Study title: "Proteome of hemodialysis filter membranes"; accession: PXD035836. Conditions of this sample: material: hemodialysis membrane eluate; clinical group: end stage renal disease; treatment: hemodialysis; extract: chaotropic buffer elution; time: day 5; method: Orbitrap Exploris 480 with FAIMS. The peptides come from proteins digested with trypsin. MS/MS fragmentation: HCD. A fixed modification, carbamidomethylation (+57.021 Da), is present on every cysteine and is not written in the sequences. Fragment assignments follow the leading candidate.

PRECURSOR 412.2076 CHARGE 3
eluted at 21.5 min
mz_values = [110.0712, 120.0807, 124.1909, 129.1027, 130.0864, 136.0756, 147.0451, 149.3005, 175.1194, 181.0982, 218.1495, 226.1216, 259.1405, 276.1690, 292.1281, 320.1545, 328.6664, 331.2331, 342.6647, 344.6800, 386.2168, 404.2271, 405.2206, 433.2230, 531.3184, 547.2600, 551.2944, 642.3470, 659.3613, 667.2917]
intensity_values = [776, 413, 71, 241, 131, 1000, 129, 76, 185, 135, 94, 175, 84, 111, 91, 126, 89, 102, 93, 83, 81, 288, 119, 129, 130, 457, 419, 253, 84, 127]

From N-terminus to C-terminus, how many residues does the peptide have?
A total of 9 residues.

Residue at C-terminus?
The residue is arginine (R).

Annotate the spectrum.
[(110.0712, "imm. H"), (547.2600, "b4"), (551.2944, "y4"), (120.0807, "imm. F"), (404.2271, "y3"), (175.1194, "y1"), (433.2230, "b3"), (667.2917, "b5-NH3"), (405.2206, "a3"), (276.1690, "y2"), (342.6647, "b5++"), (259.1405, "y2-NH3"), (344.6800, "y5++"), (386.2168, "y3-H2O")]

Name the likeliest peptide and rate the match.
RFENHFQTR
ID confidence: 0.99

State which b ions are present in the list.
b3, b4 and b5.